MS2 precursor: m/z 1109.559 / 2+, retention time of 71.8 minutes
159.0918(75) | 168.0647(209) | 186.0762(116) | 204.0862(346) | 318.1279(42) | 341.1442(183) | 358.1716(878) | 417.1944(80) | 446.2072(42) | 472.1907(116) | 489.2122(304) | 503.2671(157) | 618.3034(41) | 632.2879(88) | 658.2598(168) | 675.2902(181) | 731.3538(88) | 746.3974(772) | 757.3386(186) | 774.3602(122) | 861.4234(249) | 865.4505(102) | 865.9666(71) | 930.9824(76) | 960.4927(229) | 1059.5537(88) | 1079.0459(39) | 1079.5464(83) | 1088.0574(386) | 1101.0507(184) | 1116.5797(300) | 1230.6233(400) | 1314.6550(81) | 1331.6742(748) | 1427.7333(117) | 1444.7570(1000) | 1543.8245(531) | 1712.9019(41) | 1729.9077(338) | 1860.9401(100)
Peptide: DAK[+43.0058]MWVLTNGVVDSRPC[+57.0215]VK
Confidence in the match: 0.85
Other possibilities: none close
Modified residues: carbamylation on K3 and carbamidomethylation on C17
Elemental formula: C95H156N28O29S2
Explained intensity: 83%
Bonds covered: 12 of 18
Observed mass: 2217.103 Da
Interpreted peaks: 159.0918 = imm. W, 318.1279 = int(MW), 341.1442 = b3-NH3, 358.1716 = b3, 417.1944 = int(MWV), 472.1907 = b4-NH3, 489.2122 = b4, 503.2671 = y4, 658.2598 = b5-NH3, 675.2902 = b5, 746.3974 = y6, 757.3386 = b6-NH3, 774.3602 = b6, 861.4234 = y7, 865.4505 = y15²⁺, 930.9824 = y16²⁺, 960.4927 = y8, 1059.5537 = y9, 1101.0507 = parent-NH3²⁺, 1116.5797 = y10, 1230.6233 = y11, 1314.6550 = y12-NH3, 1331.6742 = y12, 1427.7333 = y13-NH3, 1444.7570 = y13, 1543.8245 = y14, 1729.9077 = y15, 1860.9401 = y16

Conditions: Sample organism: Dreissena polymorpha. Digest: trypsin. Mass spectrometer used: Q Exactive HF.